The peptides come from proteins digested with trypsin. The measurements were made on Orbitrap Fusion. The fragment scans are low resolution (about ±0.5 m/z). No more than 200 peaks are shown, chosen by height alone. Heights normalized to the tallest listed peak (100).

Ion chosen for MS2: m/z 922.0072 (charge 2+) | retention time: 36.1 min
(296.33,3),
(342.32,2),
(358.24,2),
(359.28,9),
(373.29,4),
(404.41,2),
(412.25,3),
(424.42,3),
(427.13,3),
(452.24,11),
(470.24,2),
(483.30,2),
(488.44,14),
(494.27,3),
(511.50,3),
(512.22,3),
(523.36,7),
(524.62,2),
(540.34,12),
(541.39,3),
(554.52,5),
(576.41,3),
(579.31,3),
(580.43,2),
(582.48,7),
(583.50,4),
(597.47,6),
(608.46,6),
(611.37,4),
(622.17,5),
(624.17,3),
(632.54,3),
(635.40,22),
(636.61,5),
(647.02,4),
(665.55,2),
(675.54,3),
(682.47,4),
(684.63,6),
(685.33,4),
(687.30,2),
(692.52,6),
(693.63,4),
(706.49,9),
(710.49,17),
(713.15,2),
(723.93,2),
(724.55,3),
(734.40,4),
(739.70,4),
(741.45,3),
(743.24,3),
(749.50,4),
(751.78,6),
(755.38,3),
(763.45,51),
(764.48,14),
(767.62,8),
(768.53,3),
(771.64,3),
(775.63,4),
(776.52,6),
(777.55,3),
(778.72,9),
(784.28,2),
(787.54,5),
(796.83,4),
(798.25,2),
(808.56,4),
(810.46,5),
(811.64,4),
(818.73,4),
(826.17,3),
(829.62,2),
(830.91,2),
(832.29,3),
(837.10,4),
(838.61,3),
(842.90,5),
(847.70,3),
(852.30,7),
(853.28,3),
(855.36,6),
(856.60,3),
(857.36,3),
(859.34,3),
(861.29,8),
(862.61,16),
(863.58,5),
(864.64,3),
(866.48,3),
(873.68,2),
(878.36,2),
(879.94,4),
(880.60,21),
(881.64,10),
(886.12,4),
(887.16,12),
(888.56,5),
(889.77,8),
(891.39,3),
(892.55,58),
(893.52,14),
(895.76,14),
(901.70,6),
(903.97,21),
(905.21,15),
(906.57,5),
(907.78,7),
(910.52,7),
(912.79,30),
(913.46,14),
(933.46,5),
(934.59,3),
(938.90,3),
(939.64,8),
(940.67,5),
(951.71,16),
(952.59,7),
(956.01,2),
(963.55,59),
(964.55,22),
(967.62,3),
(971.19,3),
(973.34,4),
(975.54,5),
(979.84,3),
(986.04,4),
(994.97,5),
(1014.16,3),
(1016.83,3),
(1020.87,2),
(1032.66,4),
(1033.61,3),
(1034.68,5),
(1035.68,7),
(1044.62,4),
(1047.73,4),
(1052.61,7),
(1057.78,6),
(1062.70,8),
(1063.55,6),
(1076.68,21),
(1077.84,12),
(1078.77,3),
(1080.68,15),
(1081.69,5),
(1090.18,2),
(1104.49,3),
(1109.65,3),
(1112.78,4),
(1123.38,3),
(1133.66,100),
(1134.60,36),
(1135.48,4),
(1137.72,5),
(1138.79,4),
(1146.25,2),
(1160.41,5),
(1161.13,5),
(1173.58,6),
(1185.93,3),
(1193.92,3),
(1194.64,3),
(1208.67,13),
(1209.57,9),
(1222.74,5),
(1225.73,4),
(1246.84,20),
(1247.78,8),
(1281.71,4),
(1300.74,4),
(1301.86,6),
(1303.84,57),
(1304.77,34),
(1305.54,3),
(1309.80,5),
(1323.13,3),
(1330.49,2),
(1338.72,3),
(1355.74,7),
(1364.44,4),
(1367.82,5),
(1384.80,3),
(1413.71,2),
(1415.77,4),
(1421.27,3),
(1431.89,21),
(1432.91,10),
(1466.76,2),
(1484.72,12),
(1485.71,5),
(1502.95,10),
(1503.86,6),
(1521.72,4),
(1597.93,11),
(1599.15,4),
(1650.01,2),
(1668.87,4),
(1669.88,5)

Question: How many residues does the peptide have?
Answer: Residue count: 19.

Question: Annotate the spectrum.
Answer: y3 at 359.28, y4 at 488.44, y5 at 635.40, y6 at 706.49, y7 at 763.45, y8 at 892.55, y9 at 963.55, y10 at 1076.68, y11 at 1133.66, y12 at 1246.84, y13 at 1303.84, y14 at 1431.89, y15 at 1502.95, b5 at 412.25, b6 at 540.34, b7 at 597.47, b8 at 710.49, b9 at 767.62, b10 at 880.60, b11 at 951.71, b12 at 1080.68, b13 at 1137.72, b14 at 1208.67, b15 at 1355.74, b17 at 1597.93, y3-NH3 at 342.32, y16-H2O^2 at 778.72, b6-NH3 at 523.36, b8-H2O at 692.52, b9-H2O at 749.50, b10-H2O at 862.61, b12-H2O at 1062.70, a8 at 682.47, b6+i at 541.39, y7+i at 764.48, b9+i at 768.53, b10+i at 881.64, y8+i at 893.52, b11+i at 952.59, y9+i at 964.55, b12-H2O+i at 1063.55, y10+i at 1077.84, b12+i at 1081.69, y11+i at 1134.60, b13+i at 1138.79, b14+i at 1209.57, y12+i at 1247.78, y13+i at 1304.77, y14+i at 1432.91, y15+i at 1503.86

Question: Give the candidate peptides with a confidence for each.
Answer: IGVAAQGLGLAEGAFEIAR (0.99)

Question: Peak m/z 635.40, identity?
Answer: Ion: y5. m/z: 635.40. Corresponds to the last 5 residues (FEIAR), charge 1+.